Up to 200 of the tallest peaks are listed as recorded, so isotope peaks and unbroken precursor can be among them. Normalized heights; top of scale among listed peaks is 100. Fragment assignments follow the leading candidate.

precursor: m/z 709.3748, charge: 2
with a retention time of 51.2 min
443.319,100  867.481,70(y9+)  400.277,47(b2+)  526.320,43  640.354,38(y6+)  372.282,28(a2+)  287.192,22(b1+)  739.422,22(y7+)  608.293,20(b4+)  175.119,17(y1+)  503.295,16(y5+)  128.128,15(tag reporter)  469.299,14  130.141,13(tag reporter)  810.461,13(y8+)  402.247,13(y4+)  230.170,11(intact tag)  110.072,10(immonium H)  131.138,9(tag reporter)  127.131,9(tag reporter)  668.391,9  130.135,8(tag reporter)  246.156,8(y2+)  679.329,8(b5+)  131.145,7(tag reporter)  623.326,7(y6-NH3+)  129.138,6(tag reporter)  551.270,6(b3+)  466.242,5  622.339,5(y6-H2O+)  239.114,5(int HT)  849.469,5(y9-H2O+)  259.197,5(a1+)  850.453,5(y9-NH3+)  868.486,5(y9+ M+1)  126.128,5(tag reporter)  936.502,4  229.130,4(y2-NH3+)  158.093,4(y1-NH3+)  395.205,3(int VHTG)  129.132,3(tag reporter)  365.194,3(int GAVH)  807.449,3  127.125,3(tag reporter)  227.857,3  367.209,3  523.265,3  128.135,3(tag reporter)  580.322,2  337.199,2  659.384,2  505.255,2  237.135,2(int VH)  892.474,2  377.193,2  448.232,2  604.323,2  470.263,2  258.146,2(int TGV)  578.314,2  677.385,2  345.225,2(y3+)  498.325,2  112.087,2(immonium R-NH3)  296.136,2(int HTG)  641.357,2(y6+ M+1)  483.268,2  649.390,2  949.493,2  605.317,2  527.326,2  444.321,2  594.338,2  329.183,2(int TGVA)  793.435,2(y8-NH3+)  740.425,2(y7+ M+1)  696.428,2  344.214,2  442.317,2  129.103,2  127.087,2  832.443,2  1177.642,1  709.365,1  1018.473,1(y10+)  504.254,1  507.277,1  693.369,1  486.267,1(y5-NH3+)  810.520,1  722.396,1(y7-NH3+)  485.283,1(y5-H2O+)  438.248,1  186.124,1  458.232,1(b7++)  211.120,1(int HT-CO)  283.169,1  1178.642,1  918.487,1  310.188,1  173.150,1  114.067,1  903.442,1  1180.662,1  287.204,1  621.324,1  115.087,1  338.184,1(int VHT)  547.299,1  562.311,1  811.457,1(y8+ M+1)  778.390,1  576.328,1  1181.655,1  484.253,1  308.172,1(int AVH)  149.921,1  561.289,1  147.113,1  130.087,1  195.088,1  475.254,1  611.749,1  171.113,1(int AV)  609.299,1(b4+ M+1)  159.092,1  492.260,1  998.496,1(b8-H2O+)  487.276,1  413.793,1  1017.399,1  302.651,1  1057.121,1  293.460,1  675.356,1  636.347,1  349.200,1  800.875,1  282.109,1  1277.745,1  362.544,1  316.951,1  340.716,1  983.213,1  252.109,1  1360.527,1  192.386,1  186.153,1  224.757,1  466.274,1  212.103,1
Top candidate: (+229.16)-GLC(+47.98)GAVHTGVAR
Probability: 90%
Formula: C55[13C]4H101N18[15N]O19S; Calculated mass: 1416.7346 Da; Share of listed intensity explained: 64%; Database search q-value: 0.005; From protein: ATP synthase subunit gamma, mitochondrial (ATPsyngamma, O01666); Position in protein: 103-114; Species: Drosophila melanogaster

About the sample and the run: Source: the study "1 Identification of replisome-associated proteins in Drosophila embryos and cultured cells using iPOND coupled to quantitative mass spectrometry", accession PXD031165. Biological source: Drosophila melanogaster. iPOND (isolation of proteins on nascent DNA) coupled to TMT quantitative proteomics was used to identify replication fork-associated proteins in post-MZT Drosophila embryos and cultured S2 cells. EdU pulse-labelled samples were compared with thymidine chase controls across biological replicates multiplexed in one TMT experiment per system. Recorded for this sample: extract: iPOND streptavidin pull-down of EdU-labelled nascent chromatin; multiplexed conditions: EdU pulse and thymidine chase replicates. Protein cleavage by trypsin. The experiment used HCD for fragmentation.